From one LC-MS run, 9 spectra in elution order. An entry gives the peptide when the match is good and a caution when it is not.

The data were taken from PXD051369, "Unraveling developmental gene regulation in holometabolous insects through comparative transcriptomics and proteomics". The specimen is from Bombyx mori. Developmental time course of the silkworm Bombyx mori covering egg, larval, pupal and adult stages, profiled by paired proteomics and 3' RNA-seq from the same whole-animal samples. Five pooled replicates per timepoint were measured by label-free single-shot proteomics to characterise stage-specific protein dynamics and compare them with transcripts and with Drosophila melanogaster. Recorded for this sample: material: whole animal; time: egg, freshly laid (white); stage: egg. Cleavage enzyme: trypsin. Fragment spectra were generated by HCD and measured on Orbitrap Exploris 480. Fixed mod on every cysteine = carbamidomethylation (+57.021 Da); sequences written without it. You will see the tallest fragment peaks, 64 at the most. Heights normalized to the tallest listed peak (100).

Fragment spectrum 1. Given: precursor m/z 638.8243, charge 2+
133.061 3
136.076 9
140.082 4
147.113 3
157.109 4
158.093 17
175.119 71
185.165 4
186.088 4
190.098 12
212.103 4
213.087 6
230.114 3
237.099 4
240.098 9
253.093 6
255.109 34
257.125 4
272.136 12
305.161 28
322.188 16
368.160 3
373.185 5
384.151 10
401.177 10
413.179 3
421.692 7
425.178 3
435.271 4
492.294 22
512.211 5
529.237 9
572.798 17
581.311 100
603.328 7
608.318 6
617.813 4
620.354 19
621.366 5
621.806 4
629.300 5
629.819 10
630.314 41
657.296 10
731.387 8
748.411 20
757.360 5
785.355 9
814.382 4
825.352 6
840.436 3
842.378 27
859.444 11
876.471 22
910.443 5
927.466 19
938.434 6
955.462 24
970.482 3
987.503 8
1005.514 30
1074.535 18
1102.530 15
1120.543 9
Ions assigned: 175.12 = y1 +R, 322.19 = y2 +F, 435.27 = y3 +L, 492.29 = y4 +G, 620.35 = y5 +Q, 748.41 = y6 +Q, 876.47 = y7 +Q, 1005.51 = y8 +E, 581.31 = y9^2 +R, 272.14 = b2 +DR, 401.18 = b3 +E, 529.24 = b4 +Q, 657.30 = b5 +Q, 785.36 = b6 +Q, 842.38 = b7 +G, 421.69 = b7^2, 955.46 = b8 +L, 1102.53 = b9 +F, 157.11 = y1-18, 158.09 = y1-17, 305.16 = y2-17, 603.33 = y5-17, 731.39 = y6-17, 859.44 = y7-17, 987.50 = y8-18, 572.80 = y9-17^2, 255.11 = b2-17, 384.15 = b3-17, 512.21 = b4-17, 825.35 = b7-17, 413.18 = b7-17^2, 938.43 = b8-17, 373.19 = a3, 629.30 = a5, 757.36 = a6, 814.38 = a7, 927.47 = a8, 1074.54 = a9, 629.82 = p-18^2, 630.31 = p-17^2, 186.09 = int(QG), 257.13 = int(QQ)
Call: DREQQQGLFR
Estimated confidence: confident
Residues whose order the peaks leave open: none

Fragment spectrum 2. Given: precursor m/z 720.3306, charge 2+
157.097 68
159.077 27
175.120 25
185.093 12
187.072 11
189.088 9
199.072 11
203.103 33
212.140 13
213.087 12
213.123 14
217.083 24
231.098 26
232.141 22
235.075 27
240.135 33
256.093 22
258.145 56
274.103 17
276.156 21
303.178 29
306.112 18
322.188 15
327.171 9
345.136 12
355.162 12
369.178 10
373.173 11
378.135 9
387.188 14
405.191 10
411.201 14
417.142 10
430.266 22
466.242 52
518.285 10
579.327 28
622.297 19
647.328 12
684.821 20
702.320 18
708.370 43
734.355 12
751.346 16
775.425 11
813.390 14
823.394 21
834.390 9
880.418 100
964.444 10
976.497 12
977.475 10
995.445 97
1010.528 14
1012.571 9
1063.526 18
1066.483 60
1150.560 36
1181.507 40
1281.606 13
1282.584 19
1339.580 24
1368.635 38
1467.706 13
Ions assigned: 175.12 = y1 +R, 232.14 = y2 +G, 303.18 = y3 +A, 466.24 = y4 +Y, 579.33 = y5 +I, 708.37 = y6 +E, 823.39 = y7 +D, 880.42 = y8 +G, 995.45 = y9 +D, 1066.48 = y10 +A, 1181.51 = y11 +D, 1339.58 = y13 +GT, 157.10 = b2 +VG, 258.15 = b3 +T, 373.17 = b4 +D, 240.14 = b3-18, 355.16 = b4-18, 159.08 = int(GT), 187.07 = int(DA), 189.09 = int(TD-28), 199.07 = int(TD-18), 217.08 = int(TD), 256.09 = int(GTD-18), 274.10 = int(GTD)
Call: VGTDADGDEIYAGR as its M+1 isotope
Estimated confidence: confident
Residues whose order the peaks leave open: none

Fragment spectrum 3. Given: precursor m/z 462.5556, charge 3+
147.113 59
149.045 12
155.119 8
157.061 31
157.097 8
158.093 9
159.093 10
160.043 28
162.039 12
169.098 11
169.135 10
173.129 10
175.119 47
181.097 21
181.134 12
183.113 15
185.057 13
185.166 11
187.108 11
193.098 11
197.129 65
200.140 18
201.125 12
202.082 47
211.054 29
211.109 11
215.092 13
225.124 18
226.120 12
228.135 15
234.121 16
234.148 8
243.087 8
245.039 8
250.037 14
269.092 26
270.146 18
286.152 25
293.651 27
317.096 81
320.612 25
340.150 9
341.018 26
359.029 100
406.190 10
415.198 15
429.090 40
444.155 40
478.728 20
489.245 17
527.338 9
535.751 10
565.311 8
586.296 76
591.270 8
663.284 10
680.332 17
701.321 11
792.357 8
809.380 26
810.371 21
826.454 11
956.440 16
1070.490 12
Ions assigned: 147.11 = y1 +K, 565.31 = y4 +RFD, 680.33 = y5 +D, 809.38 = y6 +E, 956.44 = y7 +F, 478.73 = y7^2, 1070.49 = y8 +N, 535.75 = y8^2, 202.08 = b2 +SN, 792.36 = y6-17, 185.06 = b2-17
Call: SNINFEDRFDK as its M+1 isotope
Estimated confidence: confident
Organism: Bombyx mori | Residues whose order the peaks leave open: S1-N2, R8-D10

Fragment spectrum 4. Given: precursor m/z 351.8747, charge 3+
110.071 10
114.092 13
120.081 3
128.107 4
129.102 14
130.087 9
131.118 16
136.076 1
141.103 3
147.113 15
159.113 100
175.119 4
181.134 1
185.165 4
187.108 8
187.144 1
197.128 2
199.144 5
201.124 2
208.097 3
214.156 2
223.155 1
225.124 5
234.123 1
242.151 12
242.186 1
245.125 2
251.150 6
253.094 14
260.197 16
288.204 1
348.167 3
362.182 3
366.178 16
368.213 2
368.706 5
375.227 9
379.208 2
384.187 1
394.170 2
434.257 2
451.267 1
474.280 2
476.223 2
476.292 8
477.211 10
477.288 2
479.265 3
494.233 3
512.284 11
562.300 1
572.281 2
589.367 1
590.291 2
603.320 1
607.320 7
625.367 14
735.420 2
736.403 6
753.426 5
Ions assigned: 147.11 = y1 +K, 260.20 = y2 +L, 375.23 = y3 +D, 512.28 = y4 +H, 625.37 = y5 +L, 753.43 = y6 +Q, 187.11 = b2 +SV, 129.10 = y1-18, 130.09 = y1-17, 242.19 = y2-18, 735.42 = y6-18, 736.40 = y6-17, 368.21 = y6-18^2, 368.71 = y6-17^2, 159.11 = a2, 214.16 = int(LQ-28), 223.16 = int(LH-28), 242.15 = int(LQ), 251.15 = int(LH), 253.09 = int(HD), 366.18 = int(LHD), 379.21 = int(QLH), 479.27 = int(LHDL), 494.23 = int(QLHD), 110.07 = H immonium
Call: SVLQLHDLK as its M+1 isotope
Estimated confidence: confident
Residues whose order the peaks leave open: S1-V2

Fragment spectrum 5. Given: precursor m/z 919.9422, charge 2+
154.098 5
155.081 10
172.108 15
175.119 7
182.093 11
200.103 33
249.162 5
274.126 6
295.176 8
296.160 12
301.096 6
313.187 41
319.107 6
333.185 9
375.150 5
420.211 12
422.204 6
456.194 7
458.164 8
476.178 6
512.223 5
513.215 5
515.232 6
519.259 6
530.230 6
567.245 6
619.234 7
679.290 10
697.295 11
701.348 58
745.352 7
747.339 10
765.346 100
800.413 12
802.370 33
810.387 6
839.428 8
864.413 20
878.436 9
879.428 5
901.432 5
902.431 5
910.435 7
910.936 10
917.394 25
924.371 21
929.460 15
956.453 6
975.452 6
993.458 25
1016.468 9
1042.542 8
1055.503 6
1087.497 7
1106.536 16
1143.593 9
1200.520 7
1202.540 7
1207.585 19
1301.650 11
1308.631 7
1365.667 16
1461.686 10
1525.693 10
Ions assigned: 420.21 = y4, 567.25 = y5 +M(ox), 765.35 = y7 +PT, 864.41 = y8 +V, 993.46 = y9 +E, 1106.54 = y10 +I, 1207.59 = y11 +T, 1308.63 = y12 +T, 1365.67 = y13 +G, 1525.69 = y14 +C, 200.10 = b2 +QA, 313.19 = b3 +L, 701.35 = y7-64, 747.34 = y7-18, 800.41 = y8-64, 929.46 = y9-64, 975.45 = y9-18, 1042.54 = y10-64, 1143.59 = y11-64, 1461.69 = y14-64, 182.09 = b2-18, 295.18 = b3-18, 296.16 = b3-17, 456.19 = b4-17, 512.22 = b5-18, 513.22 = b5-17, 956.45 = b9-18, 1055.50 = b10-18, 172.11 = a2, 910.44 = p-18^2, 910.94 = p-17^2, 301.10 = int(CGT-18), 319.11 = int(CGT)
Call: QALCGTTIEVPTM(ox)SGEK as its M+1 isotope
Estimated confidence: confident
Residues whose order the peaks leave open: Q1-A2, P11-T12, S14-K17

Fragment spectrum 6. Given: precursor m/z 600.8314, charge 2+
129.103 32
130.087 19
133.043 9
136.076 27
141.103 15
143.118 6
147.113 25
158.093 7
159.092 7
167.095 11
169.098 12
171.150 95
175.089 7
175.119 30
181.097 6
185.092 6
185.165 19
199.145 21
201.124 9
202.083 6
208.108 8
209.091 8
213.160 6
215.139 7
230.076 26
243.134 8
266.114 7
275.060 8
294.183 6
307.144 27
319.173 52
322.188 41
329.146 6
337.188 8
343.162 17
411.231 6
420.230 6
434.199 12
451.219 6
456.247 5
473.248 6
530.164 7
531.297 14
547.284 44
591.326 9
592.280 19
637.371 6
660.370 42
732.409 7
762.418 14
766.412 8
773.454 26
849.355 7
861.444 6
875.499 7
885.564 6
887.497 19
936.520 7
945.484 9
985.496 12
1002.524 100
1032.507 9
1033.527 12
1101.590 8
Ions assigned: 147.11 = y1 +K, 307.14 = y2 +C, 420.23 = y3 +I, 732.41 = y7, 861.44 = y8 +E, 129.10 = y1-18, 130.09 = y1-17, 208.11 = b2-18, 209.09 = b2-17, 451.22 = b4-17, 762.42 = b8-18, 875.50 = b9-18, 591.33 = p-18^2, 133.04 = C(cam) immonium
Call: QPIEAIGAICK as its M+1 isotope
Estimated confidence: probable
Organism: Bombyx mori | Residues whose order the peaks leave open: Q1-I3, A5-A8

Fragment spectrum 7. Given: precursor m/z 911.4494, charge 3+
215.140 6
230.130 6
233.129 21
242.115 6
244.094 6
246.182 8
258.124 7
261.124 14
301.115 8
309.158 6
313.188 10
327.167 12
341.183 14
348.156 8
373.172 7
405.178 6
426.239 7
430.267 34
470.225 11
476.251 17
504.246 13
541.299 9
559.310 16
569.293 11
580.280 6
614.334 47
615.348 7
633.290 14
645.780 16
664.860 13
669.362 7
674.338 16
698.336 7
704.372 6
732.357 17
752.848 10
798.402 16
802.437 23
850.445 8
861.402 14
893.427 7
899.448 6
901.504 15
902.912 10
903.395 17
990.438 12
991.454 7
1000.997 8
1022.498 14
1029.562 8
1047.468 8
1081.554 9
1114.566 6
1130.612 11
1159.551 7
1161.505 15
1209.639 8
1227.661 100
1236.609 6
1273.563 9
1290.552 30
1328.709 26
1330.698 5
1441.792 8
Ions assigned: 246.18 = y2 +VK, 430.27 = y4 +PS, 559.31 = y5 +E, 674.34 = y6 +D, 802.44 = y7 +K, 901.50 = y8 +V, 1029.56 = y9 +Q, 1130.61 = y10 +T, 1227.66 = y11 +P, 614.33 = y11^2, 1328.71 = y12 +T, 664.86 = y12^2, 1441.79 = y13 +L, 261.12 = b2 +PY, 348.16 = b3 +S, 405.18 = b4 +G, 504.25 = b5 +V, 633.29 = b6 +E, 732.36 = b7 +V, 861.40 = b8 +E, 990.44 = b9 +E, 1047.47 = b10 +G, 1161.51 = b11 +N, 1290.55 = b12 +E, 541.30 = y5-18, 233.13 = a2, 476.25 = a5, 215.14 = int(LT), 244.09 = int(NE), 301.12 = int(EGN), 309.16 = int(PTQ-18), 327.17 = int(PTQ), 373.17 = int(KDE), 426.24 = int(PTQV), 470.23 = int(KDEP), 669.36 = int(PTQVKD)
Call: PYSGVEVEEGNELTPTQVKDEPSVK as its M+1 isotope
Estimated confidence: possible
Not ruled out: YPSGVEVEEGNELTPTQVKDEPSVK as its M+1 isotope [unlikely]
The order of two neighbouring residues is in doubt.

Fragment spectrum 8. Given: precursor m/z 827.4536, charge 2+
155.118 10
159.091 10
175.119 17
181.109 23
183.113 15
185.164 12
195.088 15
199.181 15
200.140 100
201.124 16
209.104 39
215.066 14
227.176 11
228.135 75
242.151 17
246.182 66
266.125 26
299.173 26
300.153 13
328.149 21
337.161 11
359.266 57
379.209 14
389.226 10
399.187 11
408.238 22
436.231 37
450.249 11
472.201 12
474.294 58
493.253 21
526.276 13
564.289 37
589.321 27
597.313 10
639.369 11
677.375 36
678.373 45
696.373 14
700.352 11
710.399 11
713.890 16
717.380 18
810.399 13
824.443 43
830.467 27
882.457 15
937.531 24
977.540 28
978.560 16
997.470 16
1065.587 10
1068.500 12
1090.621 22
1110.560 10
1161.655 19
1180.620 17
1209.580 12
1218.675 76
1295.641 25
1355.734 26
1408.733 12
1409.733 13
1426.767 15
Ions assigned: 246.18 = y2 +VK, 359.27 = y3 +L, 474.29 = y4 +N(deam), 589.32 = y5 +D, 717.38 = y6 +Q, 830.47 = y7 +L, 977.54 = y8 +F, 1090.62 = y9 +L, 1161.66 = y10 +A, 1218.68 = y11 +G, 1355.73 = y12 +H, 678.37 = y12^2, 1426.77 = y13 +A, 713.89 = y13^2, 228.14 = b2 +NI, 299.17 = b3 +A, 436.23 = b4 +H, 493.25 = b5 +G, 564.29 = b6 +A, 677.38 = b7 +L, 824.44 = b8 +F, 937.53 = b9 +L, 1065.59 = b10 +Q, 1180.62 = b11 +D, 1295.64 = b12 +N(deam), 1408.73 = b13 +L, 700.35 = y6-17, 200.14 = a2, 408.24 = a4, 181.11 = int(AH-28), 195.09 = int(HG), 209.10 = int(AH), 242.15 = int(LQ), 266.13 = int(AHG), 337.16 = int(AHGA), 379.21 = int(IAHG), 1409.73 = b13 13C
Call: NIAHGALFLQDN(deam)LVK
Estimated confidence: confident
Residues whose order the peaks leave open: N1-I2, V14-K15

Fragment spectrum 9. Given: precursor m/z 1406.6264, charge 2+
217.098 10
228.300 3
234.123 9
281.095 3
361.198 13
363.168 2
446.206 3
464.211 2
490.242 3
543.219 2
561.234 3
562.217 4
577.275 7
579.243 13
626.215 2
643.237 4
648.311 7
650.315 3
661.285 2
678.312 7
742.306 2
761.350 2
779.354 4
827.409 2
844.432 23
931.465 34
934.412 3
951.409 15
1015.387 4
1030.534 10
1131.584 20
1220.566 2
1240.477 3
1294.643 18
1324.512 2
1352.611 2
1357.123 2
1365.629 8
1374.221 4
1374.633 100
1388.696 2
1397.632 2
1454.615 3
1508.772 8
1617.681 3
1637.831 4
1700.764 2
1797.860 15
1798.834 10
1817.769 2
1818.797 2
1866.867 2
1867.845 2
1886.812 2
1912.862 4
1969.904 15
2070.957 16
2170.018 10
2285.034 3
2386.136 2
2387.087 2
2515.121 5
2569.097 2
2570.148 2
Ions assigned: 361.20 = y2 +WR, 490.24 = y3 +E, 577.28 = y4 +S, 648.31 = y5 +A, 844.43 = y7 +PV, 931.47 = y8 +S, 1030.53 = y9 +V, 1131.58 = y10 +T, 1294.64 = y11 +Y, 1508.77 = y13 +TL, 1637.83 = y14 +E, 1797.86 = y15 +C, 1912.86 = y16 +D, 1969.90 = y17 +G, 2070.96 = y18 +T, 2170.02 = y19 +V, 2285.03 = y20 +D, 643.24 = b5, 742.31 = b6 +V, 827.41 = y7-17, 363.17 = b3-64, 464.21 = b4-64, 579.24 = b5-64, 626.22 = b5-17, 678.31 = b6-64, 779.35 = b7-64, 951.41 = b9-64, 1240.48 = b11-64, 1454.62 = b13-64, 1617.68 = b14-64, 1374.63 = p-64^2, 1397.63 = p-18^2
Call: KM(ox)ETDVTGDCETLYTVSPVASEWR with a sodium ion in place of a proton (+21.982 Da) (unlocalised)
Estimated confidence: probable